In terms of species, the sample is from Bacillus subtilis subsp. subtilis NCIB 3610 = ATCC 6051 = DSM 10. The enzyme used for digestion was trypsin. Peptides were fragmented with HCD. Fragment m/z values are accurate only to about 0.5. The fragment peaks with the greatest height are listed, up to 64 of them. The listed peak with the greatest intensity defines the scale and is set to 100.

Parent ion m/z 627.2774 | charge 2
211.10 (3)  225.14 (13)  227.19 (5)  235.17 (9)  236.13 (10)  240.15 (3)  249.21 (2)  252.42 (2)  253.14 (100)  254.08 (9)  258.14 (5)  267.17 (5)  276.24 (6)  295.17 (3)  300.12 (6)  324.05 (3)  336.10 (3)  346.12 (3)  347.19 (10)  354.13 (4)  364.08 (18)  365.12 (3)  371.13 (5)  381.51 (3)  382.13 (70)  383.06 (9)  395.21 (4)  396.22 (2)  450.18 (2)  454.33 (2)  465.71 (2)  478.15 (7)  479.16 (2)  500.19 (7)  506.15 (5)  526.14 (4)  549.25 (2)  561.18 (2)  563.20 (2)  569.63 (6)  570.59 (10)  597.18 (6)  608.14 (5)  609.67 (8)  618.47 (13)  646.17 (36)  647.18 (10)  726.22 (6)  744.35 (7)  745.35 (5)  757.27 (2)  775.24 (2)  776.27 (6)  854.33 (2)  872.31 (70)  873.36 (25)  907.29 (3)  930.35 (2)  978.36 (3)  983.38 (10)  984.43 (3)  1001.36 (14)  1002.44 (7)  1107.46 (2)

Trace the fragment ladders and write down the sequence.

Precursor (2+) at m/z 627.2774: neutral mass 1252.540 Da.

y series, read from the C-terminus, beginning at water plus a proton (19.018):
y2 276.24: +257.22 = perhaps A + W, or C(+57.02) + P, or E + K/Q, or R + T (order unknown)
y3 347.19: +70.95 = A
y4 478.15: +130.96 = M
y5 549.25: +71.10 = A
y6 646.17: +96.92 = P
y7 775.24: +129.07 = E
y8 872.31: +97.07 = P
y9 1001.36: +129.05 = E
Whole peptide (MH+) minus the last y ion: 252.19 = perhaps D + H (order unknown)

b ladder (N-terminus first), start = proton (1.007):
b2 253.14: +252.13 = perhaps D + H (order unknown)
b3 382.13: +128.99 = E
b4 479.16: +97.03 = P
b5 608.14: +128.98 = E
b7 776.27: +168.13 = perhaps A + P (order unknown)
b8 907.29: +131.02 = M
b9 978.36: +71.07 = A
b10 1107.46: +129.10 = E
Mass difference, last b ion to MH+ minus H2O: 128.08 = K/Q

Sequence with mass gaps: {252.13}EPEPAMAE(K/Q).

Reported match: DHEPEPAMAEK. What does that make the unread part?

252.13: DH, 252.086 by calculation
Whole peptide: calculated 1252.539 Da, measured 1252.540.

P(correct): 99%
Peak identities:
225.14  a(2)
235.17  b(2)-H2O
253.14  b(2)
258.14  y(2)-H2O
276.24  y(2)
347.19  y(3)
354.13  a(3)
364.08  b(3)-H2O
365.12  b(3)-H2O M+1
382.13  b(3)
383.06  b(3) M+1
478.15  y(4)
479.16  b(4)
549.25  y(5)
608.14  b(5)
618.47  parent-H2O++
646.17  y(6)
647.18  y(6) M+1
757.27  y(7)-H2O
775.24  y(7)
776.27  b(7)
854.33  y(8)-H2O
872.31  y(8)
873.36  y(8) M+1
907.29  b(8)
978.36  b(9)
983.38  y(9)-H2O
1001.36  y(9)
1002.44  y(9) M+1
1107.46  b(10)